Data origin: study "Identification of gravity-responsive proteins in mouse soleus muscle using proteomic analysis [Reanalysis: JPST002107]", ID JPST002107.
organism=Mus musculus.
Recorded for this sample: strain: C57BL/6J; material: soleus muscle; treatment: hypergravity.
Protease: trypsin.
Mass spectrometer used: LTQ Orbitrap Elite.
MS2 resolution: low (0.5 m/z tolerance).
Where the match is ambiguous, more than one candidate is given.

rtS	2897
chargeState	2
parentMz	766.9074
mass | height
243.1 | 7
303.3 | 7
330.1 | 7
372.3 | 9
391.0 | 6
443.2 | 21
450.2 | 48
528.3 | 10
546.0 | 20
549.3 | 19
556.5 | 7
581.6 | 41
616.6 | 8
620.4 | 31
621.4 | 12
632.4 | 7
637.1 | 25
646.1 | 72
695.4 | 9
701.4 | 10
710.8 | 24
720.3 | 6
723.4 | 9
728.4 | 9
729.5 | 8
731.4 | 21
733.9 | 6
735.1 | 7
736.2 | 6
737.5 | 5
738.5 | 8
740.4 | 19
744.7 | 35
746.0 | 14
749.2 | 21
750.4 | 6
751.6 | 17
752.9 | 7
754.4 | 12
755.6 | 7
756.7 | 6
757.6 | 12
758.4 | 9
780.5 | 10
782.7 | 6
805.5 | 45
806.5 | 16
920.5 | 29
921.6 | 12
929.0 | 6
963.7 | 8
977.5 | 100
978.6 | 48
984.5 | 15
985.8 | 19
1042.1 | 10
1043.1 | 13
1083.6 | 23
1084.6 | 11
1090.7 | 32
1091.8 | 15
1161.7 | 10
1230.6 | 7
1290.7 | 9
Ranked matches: {"IEEALGDK[+57.0215]AVFAGR": "90%"}
Modified residues: carbamidomethylation on K8
Chemical formula: C67H109N19O22
Monoisotopic mass: 1531.7995 Da
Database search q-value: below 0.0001
Species: Mus musculus
Measured neutral mass: 1531.800 Da
Fragment matches: b2 (243.1), y3 (303.3), b3 (372.3), b4 (443.2), y4 (450.2), a5 (528.3), y10 2+ (546.0), y5 (549.3), b5 (556.5), y11 2+ (581.6), y6 (620.4), y6 iso1 (621.4), y12 2+ (646.1), b7 (728.4), y7 (805.5), y7 iso1 (806.5), y8 (920.5), y8 iso1 (921.6), y9 (977.5), y9 iso1 (978.6), b9 (984.5), b10 (1083.6), b10 iso1 (1084.6), y10 (1090.7), y10 iso1 (1091.8), y11 (1161.7), b11 (1230.6), y12 (1290.7)